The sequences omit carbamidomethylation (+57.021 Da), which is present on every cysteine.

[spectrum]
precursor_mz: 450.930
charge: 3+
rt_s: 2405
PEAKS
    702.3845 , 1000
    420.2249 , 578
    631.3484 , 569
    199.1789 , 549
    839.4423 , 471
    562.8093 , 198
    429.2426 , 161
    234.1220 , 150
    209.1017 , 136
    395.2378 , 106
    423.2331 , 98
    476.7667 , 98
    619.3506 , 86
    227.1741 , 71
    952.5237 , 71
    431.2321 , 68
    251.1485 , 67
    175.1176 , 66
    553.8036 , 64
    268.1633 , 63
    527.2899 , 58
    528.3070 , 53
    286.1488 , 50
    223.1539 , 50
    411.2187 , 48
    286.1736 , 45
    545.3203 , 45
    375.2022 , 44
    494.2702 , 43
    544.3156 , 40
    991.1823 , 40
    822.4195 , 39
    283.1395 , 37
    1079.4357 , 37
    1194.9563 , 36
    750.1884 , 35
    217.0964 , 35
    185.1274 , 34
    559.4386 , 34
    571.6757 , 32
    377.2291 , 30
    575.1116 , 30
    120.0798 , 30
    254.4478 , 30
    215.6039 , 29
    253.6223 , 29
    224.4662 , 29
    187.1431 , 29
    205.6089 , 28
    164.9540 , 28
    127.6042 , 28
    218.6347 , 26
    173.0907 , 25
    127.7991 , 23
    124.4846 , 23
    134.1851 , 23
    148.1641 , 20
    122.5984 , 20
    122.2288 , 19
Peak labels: y6 at 702.3845, y7(2+) at 420.2249, y5 at 631.3484, a2 at 199.1789, y7 at 839.4423, y10(2+) at 562.8093, HA internal at 209.1017, ATLH internal at 423.2331, y8(2+) at 476.7667, y11(2+) at 619.3506, b2 at 227.1741, y8 at 952.5237, y3 at 431.2321, LH internal at 251.1485, y1 at 175.1176, y10-18(2+) at 553.8036, IAT-18 internal at 268.1633, y9(2+) at 527.2899, y2-17 at 286.1488, LH-28 internal at 223.1539, y7-18(2+) at 411.2187, IAT internal at 286.1736, y4 at 544.3156, y7-17 at 822.4195, IA internal at 185.1274, AT internal at 173.0907
Call: LIATLHASLQQR
Estimated probability: 99%
Other possibilities: n/a
PTMs: none; Formula: C59H103N19O17; Calculated mass: 1349.7779 Da; Explained intensity: 77%; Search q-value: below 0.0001

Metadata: enzyme=trypsin. The spectra come from Orbitrap Fusion Lumos, and fragmentation was by HCD.